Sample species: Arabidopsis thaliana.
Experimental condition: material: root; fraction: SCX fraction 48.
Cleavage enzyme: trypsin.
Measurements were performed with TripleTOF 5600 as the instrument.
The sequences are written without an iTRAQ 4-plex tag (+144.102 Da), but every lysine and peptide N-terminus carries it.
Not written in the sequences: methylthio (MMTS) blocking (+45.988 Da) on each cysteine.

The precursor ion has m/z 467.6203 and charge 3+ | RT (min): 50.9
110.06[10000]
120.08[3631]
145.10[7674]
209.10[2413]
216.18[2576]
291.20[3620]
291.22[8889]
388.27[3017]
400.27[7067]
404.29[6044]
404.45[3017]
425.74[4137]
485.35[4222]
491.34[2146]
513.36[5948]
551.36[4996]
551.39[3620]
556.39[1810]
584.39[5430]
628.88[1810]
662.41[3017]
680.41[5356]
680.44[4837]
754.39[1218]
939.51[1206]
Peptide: VVGLAHEFLK
Probability correct: 99%
Formula: C61[13C]6H109N15[15N]2O15; Monoisotopic mass: 1399.8431 Da; Source protein: Anoctamin-like protein At1g73020 (At1g73020, A0MFS9)
Peak labels: 120.08 = immonium F, 291.22 = y1, 400.27 = b3, 404.29 = y2, 551.36 = y3, 584.39 = b5, 680.41 = y4